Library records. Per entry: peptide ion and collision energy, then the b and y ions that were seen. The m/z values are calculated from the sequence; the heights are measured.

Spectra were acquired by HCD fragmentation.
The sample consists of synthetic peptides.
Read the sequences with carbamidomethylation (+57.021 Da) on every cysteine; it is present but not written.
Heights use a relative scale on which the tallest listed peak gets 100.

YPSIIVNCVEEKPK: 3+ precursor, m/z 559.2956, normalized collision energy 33
147.1128 20 y1
244.1656 55 y2
261.1234 20 b2
348.1554 9 b3
372.2605 23 y3
445.2260 12 y7++
461.2395 11 b4
501.3031 25 y4
502.2475 13 y8++
551.7817 17 y9++
574.3235 31 b5
608.3237 24 y10++
630.3457 100 y5
664.8658 9 y11++
673.3920 17 b6
708.3818 28 y12++
729.4141 44 y6
756.9081 25 y13++
787.4349 15 b7
889.4448 26 y7
947.4655 4 b8
1003.4877 40 y8
1102.5562 29 y9
1215.6401 10 y10

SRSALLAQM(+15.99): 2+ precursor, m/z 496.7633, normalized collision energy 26
166.0532 100 y1
294.1118 24 y2
350.2110 9 b7++
365.1489 25 y3
402.2096 6 b4
414.2403 5 b8++
478.2330 14 y4
515.2936 30 b5
628.3777 81 b6
699.4148 99 b7
827.4734 89 b8

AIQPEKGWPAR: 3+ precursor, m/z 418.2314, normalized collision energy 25
172.1080 6 y3++
175.1190 6 y1
185.1284 17 b2
313.1870 7 b3
343.2088 31 y3
357.7059 10 y6++
422.2272 3 y7++
470.7536 100 y8++
529.2881 6 y4
534.7829 9 y9++
586.3096 17 y5
591.3250 3 y10++
714.4045 9 y6
843.4471 5 y7

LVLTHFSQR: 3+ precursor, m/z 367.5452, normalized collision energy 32
175.1190 14 y1
213.1598 14 b2
303.1775 4 y2
337.6721 85 y5++
388.1959 28 y6++
390.2096 37 y3
444.7379 10 y7++
494.2722 3 y8++
537.2780 100 y4
674.3369 34 y5
775.3846 25 y6
888.4686 2 y7

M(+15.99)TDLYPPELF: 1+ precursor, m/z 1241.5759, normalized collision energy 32
166.0863 2 y1
249.0903 8 b2
279.1703 3 y2
364.1173 12 b3
477.2014 7 b4
505.2657 12 y4
602.3184 100 y5

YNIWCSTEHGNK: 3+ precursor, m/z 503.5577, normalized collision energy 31
147.1128 9 y1
261.1557 6 y2
278.1135 100 b2
318.1772 20 y3
386.6828 8 y7++
391.1976 7 b3
455.2361 27 y4
466.6982 55 y8++
559.7378 56 y9++
577.2769 2 b4
584.2787 11 y5
616.2798 19 y10++
673.3013 7 y11++
685.3264 21 y6
737.3076 2 b5
772.3584 65 y7
932.3890 89 y8
1118.4684 29 y9

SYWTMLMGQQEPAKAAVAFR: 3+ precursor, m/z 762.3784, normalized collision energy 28
175.1190 6 y1
251.1026 11 b2
381.7347 1 y7++
393.2245 5 y3
437.1819 14 b3
465.7796 10 y9++
492.2929 2 y4
538.2296 11 b4
563.3300 5 y5
594.3302 7 y11++
634.3671 10 y6
658.3595 7 y12++
669.2701 2 b5
686.8702 100 y13++
752.3904 95 y14++
782.3542 8 b6
808.9325 74 y15++
874.4528 70 y16++
913.3947 3 b7
924.9766 71 y17++
930.5519 33 y9
1018.0162 37 y18++
1059.5946 10 y10
1187.6531 7 y11
1372.7332 5 y13

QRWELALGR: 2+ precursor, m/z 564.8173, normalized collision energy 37
175.1190 66 y1
232.1404 19 y2
285.1670 22 b2
300.6481 3 b4++
345.2245 17 y3
357.1901 3 b5++
392.7086 3 b6++
416.2616 44 y4
471.2463 3 b3
500.7880 13 y8++
529.3456 63 y5
600.2889 36 b4
658.3882 47 y6
713.3729 25 b5
784.4100 53 b6
844.4676 100 y7
897.4941 15 b7
954.5156 19 b8

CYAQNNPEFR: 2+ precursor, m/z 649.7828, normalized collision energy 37
175.1190 35 y1
322.1874 57 y2
324.1013 36 b2
395.1384 41 b3
451.2299 5 y3
523.1970 1 b4
548.2827 59 y4
662.3256 25 y5
776.3686 48 y6
904.4272 39 y7
975.4643 100 y8
1138.5276 11 y9

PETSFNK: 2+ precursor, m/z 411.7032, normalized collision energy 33
147.1128 51 y1
227.1026 96 b2
261.1557 100 y2
328.1503 33 b3
408.2242 46 y3
415.1823 21 b4
495.2562 40 y4
562.2507 5 b5
596.3038 73 y5
676.2937 1 b6
725.3464 60 y6

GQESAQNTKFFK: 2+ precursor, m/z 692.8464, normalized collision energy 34
147.1128 34 y1
186.0873 100 b2
294.1812 33 y2
315.1299 19 b3
441.2496 30 y3
535.7851 8 y9++
569.3446 19 y4
600.3064 5 y10++
670.3923 17 y5
784.4352 32 y6
912.4938 23 y7
983.5309 29 y8
1070.5629 46 y9
1091.5116 8 b10
1199.6055 44 y10

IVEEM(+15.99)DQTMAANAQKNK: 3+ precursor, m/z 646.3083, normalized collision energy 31
147.1128 4 y1
213.1598 40 b2
261.1557 8 y2
342.2024 4 b3
387.2169 3 y7++
389.2507 6 y3
422.7354 2 y8++
488.2556 5 y9++
517.3093 5 y4
538.7795 5 y10++
588.3464 8 y5
602.8088 7 y11++
660.3223 12 y12++
702.3893 12 y6
733.8400 20 y13++
773.4265 17 y7
798.3613 31 y14++
844.4636 21 y8
862.8826 100 y15++
912.4167 34 y16++
962.4135 4 b8
975.5040 12 y9
1076.5518 12 y10
1204.6102 3 y11
1319.6372 3 y12

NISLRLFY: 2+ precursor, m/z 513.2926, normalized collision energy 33
182.0812 8 y1
228.1343 9 b2
329.1496 2 y2
584.3515 3 b5
598.3348 4 y4
697.4355 3 b6
711.4188 10 y5
798.4509 100 y6
844.5040 3 b7
911.5349 2 y7

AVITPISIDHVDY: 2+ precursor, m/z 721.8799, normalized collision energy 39
171.1128 100 b2
182.0812 16 y1
284.1969 36 b3
297.1081 9 y2
385.2445 16 b4
396.1765 2 y3
482.2973 2 b5
529.7613 3 y9++
533.2354 28 y4
580.2852 6 y10++
648.2624 31 y5
761.3464 10 y6
848.3785 22 y7
961.4625 6 y8
1058.5153 11 y9
1159.5630 2 y10